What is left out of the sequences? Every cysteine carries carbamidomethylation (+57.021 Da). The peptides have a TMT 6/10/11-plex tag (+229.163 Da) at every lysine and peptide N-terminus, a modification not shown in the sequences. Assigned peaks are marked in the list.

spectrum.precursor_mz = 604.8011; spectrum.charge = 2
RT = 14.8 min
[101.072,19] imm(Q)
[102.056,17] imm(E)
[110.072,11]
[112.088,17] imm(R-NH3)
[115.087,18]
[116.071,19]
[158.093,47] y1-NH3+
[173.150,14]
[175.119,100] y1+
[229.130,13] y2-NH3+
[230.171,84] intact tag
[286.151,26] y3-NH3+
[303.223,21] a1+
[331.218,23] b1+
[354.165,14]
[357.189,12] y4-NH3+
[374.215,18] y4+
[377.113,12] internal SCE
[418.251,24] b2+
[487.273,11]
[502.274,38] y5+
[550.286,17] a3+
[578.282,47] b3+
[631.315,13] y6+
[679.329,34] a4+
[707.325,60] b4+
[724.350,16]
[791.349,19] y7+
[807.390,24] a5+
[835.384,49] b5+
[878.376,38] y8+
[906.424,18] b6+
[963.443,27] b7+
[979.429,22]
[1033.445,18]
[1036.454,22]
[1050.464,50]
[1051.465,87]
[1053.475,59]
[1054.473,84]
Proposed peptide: TSCEQAGAR
Confidence: confident, 99%
Other candidates: none
Chemical formula: C44[13C]4H82N15[15N]O18S
Explained intensity: 65%
Bond coverage: 8 of 8
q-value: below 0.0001
Protein: SUN domain-containing protein 1 (Sun1, Q9D666)
Observed mass: 1207.588 Da

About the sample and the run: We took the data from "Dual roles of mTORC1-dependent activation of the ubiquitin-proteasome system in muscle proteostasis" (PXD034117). The sample originates from Mus musculus. Sample conditions: material: skeletal muscle. The digestion used trypsin. Run on Q Exactive HF.